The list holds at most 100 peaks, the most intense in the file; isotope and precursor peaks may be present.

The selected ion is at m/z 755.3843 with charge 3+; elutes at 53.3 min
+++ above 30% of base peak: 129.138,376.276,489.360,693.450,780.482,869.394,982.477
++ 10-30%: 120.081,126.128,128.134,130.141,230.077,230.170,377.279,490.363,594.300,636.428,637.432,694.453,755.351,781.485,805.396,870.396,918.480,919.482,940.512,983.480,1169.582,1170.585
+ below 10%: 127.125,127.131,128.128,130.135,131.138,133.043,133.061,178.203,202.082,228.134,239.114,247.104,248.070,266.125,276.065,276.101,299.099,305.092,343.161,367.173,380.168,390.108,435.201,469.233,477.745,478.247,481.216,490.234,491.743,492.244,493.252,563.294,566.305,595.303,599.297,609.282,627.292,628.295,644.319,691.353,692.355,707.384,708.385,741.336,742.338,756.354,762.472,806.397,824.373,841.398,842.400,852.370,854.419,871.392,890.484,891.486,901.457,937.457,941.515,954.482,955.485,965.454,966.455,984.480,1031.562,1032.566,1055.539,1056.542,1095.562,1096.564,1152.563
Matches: {"GAM(ox)ITHQNIINDC(cam)SGFIK(tmt)": "probable, 95%"}
Modified residues: oxidation on M3, carbamidomethylation on C13 and a TMT 6/10/11-plex tag on K18; Chemical formula: C94[13C]4H159N26[15N]O30S2; Calculated monoisotopic mass: 2263.1292 Da; Precursor mass error: +0.8 ppm; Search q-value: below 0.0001; Organism: Mus musculus; Measured neutral mass: 2263.131 Da; Residues the ladder does not order: G1-M3, I4-T5, Q7-N8
What each peak is: immonium F 120.081; reporter ion 126.128; reporter ion 127.125; reporter ion 127.131; reporter ion 128.128; reporter ion 128.134; reporter ion 129.138; reporter ion 130.135; reporter ion 130.141; reporter ion 131.138; immonium C(cam) 133.043; internal-ND-CO 202.082; internal-NI 228.134; internal-ND 230.077; tag ion 230.170; internal-TH 239.114; internal-C(cam)S 248.070; internal-HQ 266.125; internal-DC(cam) 276.065; b3 276.101; internal-C(cam)SG 305.092; internal-IND 343.161; internal-THQ 367.173; y1 376.276; y1 isotope 377.279; internal-HQN 380.168; internal-NDC(cam) 390.108; b8++ 435.201; internal-THQN 481.216; y2 489.360; b5 490.234; y2 isotope 490.363; b9++ 491.743; b9++ isotope 492.244; internal-HQNI 493.252; b6-CH4SO 563.294; a6 599.297; b6-H2O 609.282; b6 627.292; b6 isotope 628.295; y3 636.428; y3 isotope 637.432; b7-CH4SO 691.353; b7-CH4SO isotope 692.355; y4 693.450; y4 isotope 694.453; y5-H2O 762.472; y5 780.482; y5 isotope 781.485; b8-CH4SO 805.396; b8-CH4SO isotope 806.397; a8 841.398; a8 isotope 842.400; b8-NH3 852.370; b8 869.394; b8 isotope 870.396; b8 2nd isotope 871.392; b9-CH4SO 918.480; b9-CH4SO isotope 919.482; y6 940.512; y6 isotope 941.515; a9 954.482; a9 isotope 955.485; b9-NH3 965.454; b9-NH3 isotope 966.455; b9 982.477; b9 isotope 983.480; b9 2nd isotope 984.480; b10-CH4SO 1031.562; b10-CH4SO isotope 1032.566; y7 1055.539; y7 isotope 1056.542; b10 1095.562; b10 isotope 1096.564; y8-NH3 1152.563; y8 1169.582; y8 isotope 1170.585

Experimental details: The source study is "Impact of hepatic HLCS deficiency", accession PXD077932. Species sampled: Mus musculus. Recorded for this sample: run type: fraction series; material: liver; genotype: Hlcs floxed; time: 24 h fasted; tmt mix: eGFP-injected control and iCre-injected Hlcs liver knockout; fraction: 14. Proteolysis was carried out with trypsin. Fragmentation: HCD; instrument: Orbitrap Fusion Lumos.